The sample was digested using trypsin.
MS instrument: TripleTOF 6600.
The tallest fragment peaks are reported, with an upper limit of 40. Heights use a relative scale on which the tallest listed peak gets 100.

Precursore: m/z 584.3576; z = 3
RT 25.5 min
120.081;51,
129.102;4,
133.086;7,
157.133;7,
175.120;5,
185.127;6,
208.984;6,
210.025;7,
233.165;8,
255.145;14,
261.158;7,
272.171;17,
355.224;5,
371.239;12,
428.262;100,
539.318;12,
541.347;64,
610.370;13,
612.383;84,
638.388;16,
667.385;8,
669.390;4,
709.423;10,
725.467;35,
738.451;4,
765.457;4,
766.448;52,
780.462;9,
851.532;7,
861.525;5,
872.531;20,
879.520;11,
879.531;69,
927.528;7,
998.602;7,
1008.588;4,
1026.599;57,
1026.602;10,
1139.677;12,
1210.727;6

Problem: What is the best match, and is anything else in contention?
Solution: VPITAGVAGLFLALGVPR
ID confidence: 0.98

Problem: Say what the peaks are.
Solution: 120.081 immonium F, 157.133 int LA-CO, 175.120 y1, 185.127 int LA, 233.165 int LF-CO, 255.145 y2-NH3, 261.158 int LF, 272.171 y2, 371.239 y3, 428.262 y4, 539.318 b6, 541.347 y5, 612.383 y6, 638.388 b7, 709.423 b8, 725.467 y7, 738.451 a9, 766.448 b9, 851.532 a10, 861.525 b10-H2O, 872.531 y8, 879.531 b10, 998.602 a11, 1008.588 b11-H2O, 1026.599 b11, 1139.677 b12, 1210.727 b13